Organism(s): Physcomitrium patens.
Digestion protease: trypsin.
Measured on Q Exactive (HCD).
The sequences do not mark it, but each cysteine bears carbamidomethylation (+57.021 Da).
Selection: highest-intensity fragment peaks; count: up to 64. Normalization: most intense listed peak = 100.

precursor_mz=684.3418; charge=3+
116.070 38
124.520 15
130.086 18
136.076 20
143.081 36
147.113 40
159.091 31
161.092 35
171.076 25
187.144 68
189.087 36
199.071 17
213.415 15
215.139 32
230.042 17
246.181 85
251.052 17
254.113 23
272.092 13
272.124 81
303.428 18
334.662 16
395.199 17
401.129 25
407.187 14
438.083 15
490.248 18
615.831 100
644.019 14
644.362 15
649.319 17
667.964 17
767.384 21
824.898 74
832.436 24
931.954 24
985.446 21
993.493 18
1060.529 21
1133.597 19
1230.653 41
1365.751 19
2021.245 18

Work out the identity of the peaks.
{"y1 +K": 147.113, "y2 +V": 246.181, "y4 +ED": 490.248, "y7 +VKD": 832.436, "y10 +TTV": 1133.597, "y11 +P": 1230.653, "y11^2": 615.831, "y14^2 +SSE": 767.384, "y15^2 +D": 824.898, "y17^2 +TL": 931.954, "b2 +ST": 189.087, "y1-NH3": 130.086, "b2-H2O": 171.076, "b3-H2O": 272.124, "a2": 161.092, "TL-CO internal": 187.144, "TL internal": 215.139}

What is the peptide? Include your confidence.
* STTLDSSEPTTVVKDEDVK - 0.99

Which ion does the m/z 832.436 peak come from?
m/z 832.436, ion y7, the last 7 residues (VKDEDVK), charge 1+.

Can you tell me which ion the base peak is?
Identity of m/z 615.831: y11^2 - the last 11 residues (PTTVVKDEDVK), charge 2+.

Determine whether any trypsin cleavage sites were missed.
1: after K14.